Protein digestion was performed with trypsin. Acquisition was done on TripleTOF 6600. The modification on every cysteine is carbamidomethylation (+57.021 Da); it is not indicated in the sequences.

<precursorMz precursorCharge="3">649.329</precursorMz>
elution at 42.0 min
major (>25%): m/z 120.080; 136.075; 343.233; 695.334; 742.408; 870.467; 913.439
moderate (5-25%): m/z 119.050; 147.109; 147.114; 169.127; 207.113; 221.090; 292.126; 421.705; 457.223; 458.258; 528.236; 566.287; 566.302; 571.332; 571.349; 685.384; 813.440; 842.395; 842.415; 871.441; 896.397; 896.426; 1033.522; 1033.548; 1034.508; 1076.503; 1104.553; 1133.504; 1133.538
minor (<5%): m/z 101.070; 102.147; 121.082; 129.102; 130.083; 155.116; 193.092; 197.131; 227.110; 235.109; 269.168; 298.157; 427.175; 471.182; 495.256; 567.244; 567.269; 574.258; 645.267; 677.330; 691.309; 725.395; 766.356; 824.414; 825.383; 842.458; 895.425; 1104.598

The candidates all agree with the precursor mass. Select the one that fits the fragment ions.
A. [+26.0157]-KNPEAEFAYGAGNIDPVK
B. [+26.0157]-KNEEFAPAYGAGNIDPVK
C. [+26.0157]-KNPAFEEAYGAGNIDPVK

A

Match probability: 0.85
Fragment matches:
imm Y	136.075
y9	870.467
imm F	120.080
y3	343.233
y7	742.408
b6	695.334
b8	913.439
b7	842.395
y8	813.440
y10	1033.522
y4	458.258
y1	147.114
b8²⁺	457.223
b7²⁺	421.705
b5	566.287
y6	685.384
y11	1104.553
internal YG	221.090
b10	1133.538
internal AY-CO	207.113
y17²⁺	896.426
y10 M+1	1034.508
internal AYG	292.126
y5	571.349
b9	1076.503
b4	495.256
internal PEAE	427.175
b10²⁺	567.269
b1	155.116
internal PV	197.131
imm F M+1	121.082
y1-H2O	129.102
b8-H2O	895.425
b7-NH3	825.383
y1-NH3	130.083
internal AY	235.109
internal PEAEF	574.258
b6-H2O	677.330
y7-NH3	725.395